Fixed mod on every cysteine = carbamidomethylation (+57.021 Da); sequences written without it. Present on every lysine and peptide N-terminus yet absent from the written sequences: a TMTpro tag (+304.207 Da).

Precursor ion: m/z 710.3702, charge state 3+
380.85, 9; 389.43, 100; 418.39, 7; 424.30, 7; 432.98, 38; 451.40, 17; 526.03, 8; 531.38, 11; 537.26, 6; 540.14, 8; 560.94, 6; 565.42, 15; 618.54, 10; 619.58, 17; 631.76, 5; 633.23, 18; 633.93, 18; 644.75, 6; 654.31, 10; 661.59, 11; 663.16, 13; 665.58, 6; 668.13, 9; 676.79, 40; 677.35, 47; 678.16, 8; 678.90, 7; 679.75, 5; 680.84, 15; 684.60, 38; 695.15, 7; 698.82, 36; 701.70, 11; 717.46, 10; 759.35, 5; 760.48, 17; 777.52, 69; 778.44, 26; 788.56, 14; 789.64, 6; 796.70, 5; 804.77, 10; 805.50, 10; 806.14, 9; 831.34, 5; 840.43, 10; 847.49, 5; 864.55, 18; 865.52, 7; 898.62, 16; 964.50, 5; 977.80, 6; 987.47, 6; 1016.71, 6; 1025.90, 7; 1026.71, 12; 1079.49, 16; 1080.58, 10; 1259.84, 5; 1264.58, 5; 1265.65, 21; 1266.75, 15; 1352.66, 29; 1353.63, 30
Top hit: IIWSCDWSPDNK (confident)
Modifications: only the fixed ones
Theoretical neutral mass: 2128.0909 Da
Share of listed intensity explained: 54%
Bond coverage: 8 of 11
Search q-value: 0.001
Protein: Elongator complex protein 2 (Elp2, Q91WG4)
Observed mass: 2128.089 Da
Annotated peaks:
  389.43 y4++
  777.52 y4
  676.79 b8++
  432.98 y5++
  1353.63 b8 iso1
  1352.66 b8
  778.44 y4 iso1
  1265.65 b7
  864.55 y5
  633.23 b7++
  760.48 y4-NH3
  451.40 y1
  1079.49 b6
  1266.75 b7 iso1
  565.42 y2
  531.38 b2 or b6-H2O++
  1080.58 b6 iso1
  717.46 b3
  668.13 b8-H2O++
  526.03 y6++
  865.52 y5 iso1
  418.39 b1
  964.50 b5

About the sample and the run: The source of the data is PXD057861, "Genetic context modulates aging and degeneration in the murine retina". Taxon: Mus musculus. Half retinas extracted in methanol:acetonitrile:water, protein pellets resolubilized, reduced, alkylated, trypsin digested, C18 cleaned, TMTpro 16-plex labelled with pooled carrier; nanoLC 180 min on Orbitrap Eclipse with FAIMS, SPS MS3 real-time search, positive mode. Recorded for this sample: material: retina; mixed conditions: nine mouse strains at 4, 12 and 18 months, both sexes, plus pooled carrier channel. Proteolysis: trypsin. The instrument in this experiment was Orbitrap Eclipse; ions were fragmented by CID. MS2 resolution: low (0.5 m/z tolerance).